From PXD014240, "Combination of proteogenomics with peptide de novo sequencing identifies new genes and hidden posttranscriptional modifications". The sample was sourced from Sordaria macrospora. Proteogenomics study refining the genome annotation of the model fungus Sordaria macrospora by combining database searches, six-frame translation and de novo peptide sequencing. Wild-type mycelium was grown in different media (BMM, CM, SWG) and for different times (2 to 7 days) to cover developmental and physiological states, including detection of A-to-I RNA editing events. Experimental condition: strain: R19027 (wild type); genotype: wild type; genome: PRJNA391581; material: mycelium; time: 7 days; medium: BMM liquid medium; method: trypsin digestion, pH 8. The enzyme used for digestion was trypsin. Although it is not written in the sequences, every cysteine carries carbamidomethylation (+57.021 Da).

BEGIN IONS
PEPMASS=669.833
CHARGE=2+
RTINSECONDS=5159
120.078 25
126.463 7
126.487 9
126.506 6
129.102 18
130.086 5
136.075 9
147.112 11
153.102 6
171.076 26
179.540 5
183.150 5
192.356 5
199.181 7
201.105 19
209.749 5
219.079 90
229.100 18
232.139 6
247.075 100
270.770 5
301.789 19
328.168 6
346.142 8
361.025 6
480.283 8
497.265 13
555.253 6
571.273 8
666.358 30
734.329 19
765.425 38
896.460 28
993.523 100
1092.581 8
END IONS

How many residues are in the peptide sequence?
It contains 11 residues.

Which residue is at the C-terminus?
K (lysine).

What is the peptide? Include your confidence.
1. DMVPMVWGYIK (99%)

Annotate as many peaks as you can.
993.523 y8, 247.075 b2, 219.079 a2, 765.425 y6, 666.358 y5, 896.460 y7, 734.329 internal PMVWGY, 201.105 internal PM-CO, 229.100 internal PM, 129.102 y1-H2O, 497.265 y8^2, 147.112 y1, 136.075 immonium Y, 480.283 y4, 346.142 b3, 1092.581 y9, 328.168 internal MVP, 130.086 y1-NH3

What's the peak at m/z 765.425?
Peak m/z 765.425 -> y6: the last 6 residues (VWGYIK), charge 1+.

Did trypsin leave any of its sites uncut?
Zero missed sites.

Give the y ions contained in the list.
y1, y4, y5, y6, y7, y8 and y9.

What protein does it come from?
Glucose-methanol-choline oxidoreductase N-terminal domain-containing protein (SMACR_06860, A0A8S8Z9Q7), residues 456 to 466.